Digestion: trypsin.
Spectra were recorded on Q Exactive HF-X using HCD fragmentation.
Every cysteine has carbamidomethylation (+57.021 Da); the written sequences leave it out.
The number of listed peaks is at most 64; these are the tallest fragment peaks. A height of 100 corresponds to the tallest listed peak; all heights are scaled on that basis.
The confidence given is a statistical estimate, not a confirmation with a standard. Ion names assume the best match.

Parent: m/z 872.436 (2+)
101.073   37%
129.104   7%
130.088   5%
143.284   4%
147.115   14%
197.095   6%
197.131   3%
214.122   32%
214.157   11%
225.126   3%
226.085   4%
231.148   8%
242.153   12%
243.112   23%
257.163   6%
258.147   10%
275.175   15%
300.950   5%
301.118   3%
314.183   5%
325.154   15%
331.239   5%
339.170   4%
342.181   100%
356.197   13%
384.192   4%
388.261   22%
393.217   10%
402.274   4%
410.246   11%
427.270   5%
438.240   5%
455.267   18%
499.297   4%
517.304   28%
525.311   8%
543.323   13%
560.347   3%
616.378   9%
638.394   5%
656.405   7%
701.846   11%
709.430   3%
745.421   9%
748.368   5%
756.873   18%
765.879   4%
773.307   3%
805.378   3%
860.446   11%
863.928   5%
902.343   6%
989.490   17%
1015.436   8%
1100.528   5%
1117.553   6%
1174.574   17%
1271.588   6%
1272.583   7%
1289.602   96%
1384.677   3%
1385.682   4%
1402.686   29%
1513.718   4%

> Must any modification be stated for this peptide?
The answer is yes: deamidation on N5.

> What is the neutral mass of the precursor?
1742.857 Da, calculated as (m/z − 1.00728) × 2.

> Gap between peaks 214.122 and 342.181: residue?
The gap equals 128.059 and corresponds to glutamine (Q), which has a residue mass of 128.059.

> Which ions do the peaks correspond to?
ion	m/z
y1+ +K	147.115
y2+ +Q	275.175
y3+ +L	388.261
y4+ +E	517.304
y5+ +V	616.378
y6+ +E	745.421
y7+ +D	860.446
y8+ +E	989.490
y9+ +Q	1117.553
y10+ +G	1174.574
y11+ +N[+0.9840]	1289.602
y12+ +L	1402.686
y12++	701.846
y13++ +Q	765.879
b2+ +VN	214.122
b3+ +Q	342.181
b4+ +L	455.267
y1-H2O+	129.104
y1-NH3+	130.088
y2-H2O+	257.163
y2-NH3+	258.147
y4-H2O+	499.297
y9-NH3+	1100.528
y11-H2O+	1271.588
y11-NH3+	1272.583
y12-H2O+	1384.677
y13-NH3+	1513.718
y13-H2O++	756.873
b2-NH3+	197.095
b3-NH3+	325.154
b4-NH3+	438.240
a3+	314.183
a4+	427.270
parent-NH3++	863.928
int. QL-CO	214.157
int. QL	242.153
int. NQ	243.112
int. N[+0.9840]GQ	301.118
int. NQL	356.197
imm Q	101.073
y12-H2O+ 13C	1385.682

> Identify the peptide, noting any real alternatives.
1. VNQLN[+0.9840]GQEDEVELQK | 99%

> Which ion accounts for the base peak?
m/z 342.181 corresponds to b3+, i.e. the first 3 residues (VNQ), charge 1+.